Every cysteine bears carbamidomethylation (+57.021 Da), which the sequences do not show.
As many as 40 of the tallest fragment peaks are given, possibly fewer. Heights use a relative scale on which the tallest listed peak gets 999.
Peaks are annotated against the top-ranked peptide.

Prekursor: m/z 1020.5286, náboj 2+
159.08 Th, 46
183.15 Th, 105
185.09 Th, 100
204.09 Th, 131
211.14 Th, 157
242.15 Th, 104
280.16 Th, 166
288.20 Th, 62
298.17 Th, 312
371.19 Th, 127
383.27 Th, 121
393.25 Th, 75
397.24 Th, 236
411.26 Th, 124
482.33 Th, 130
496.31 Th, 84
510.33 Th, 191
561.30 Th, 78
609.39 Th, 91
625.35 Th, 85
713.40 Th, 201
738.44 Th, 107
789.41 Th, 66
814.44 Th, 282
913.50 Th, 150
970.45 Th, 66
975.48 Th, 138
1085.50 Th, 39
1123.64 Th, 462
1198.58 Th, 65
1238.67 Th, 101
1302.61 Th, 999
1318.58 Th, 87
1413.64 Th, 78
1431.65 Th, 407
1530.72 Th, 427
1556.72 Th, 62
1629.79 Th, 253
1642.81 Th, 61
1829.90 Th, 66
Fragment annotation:
| m/z | ion |
|---|---|
| 183.15 | a2 |
| 185.09 | int(PS) |
| 211.14 | b2 |
| 280.16 | b3-H2O |
| 288.20 | y2 |
| 298.17 | b3 |
| 383.27 | a4 |
| 393.25 | b4-H2O |
| 397.24 | int(PSIV) |
| 411.26 | b4 |
| 482.33 | a5 |
| 496.31 | int(PSIVV) |
| 510.33 | b5 |
| 561.30 | y5 |
| 609.39 | b6 |
| 625.35 | int(PSIVVE) |
| 738.44 | b7 |
| 789.41 | y7 |
| 1302.61 | y12 |
| 1413.64 | y13-H2O |
| 1431.65 | y13 |
| 1530.72 | y14 |
| 1629.79 | y15 |
| 1829.90 | y17 |
Best hit: LPSIVVEPTEGEVESGELR, probability 0.99
Modified residues: none
Formula: C88H146N22O33
Calculated monoisotopic mass: 2039.0423 Da
Intensity explained: 68%
Bond coverage: 9 of 18
Protein: Protein LBH (Lbh, Q9CX60)
Location: 61-79
Organism: Mus musculus
Measured neutral mass: 2039.043 Da

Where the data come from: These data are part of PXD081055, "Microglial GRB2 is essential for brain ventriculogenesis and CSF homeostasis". The origin of the sample is Mus musculus. Sample details: material: whole brain; genotype: microglia-specific Grb2 knockout (Cx3cr1-Cre Grb2 fl/fl); health: hydrocephalus. Protease for the digest: trypsin. The spectra come from Q Exactive Plus, and fragmentation was by HCD.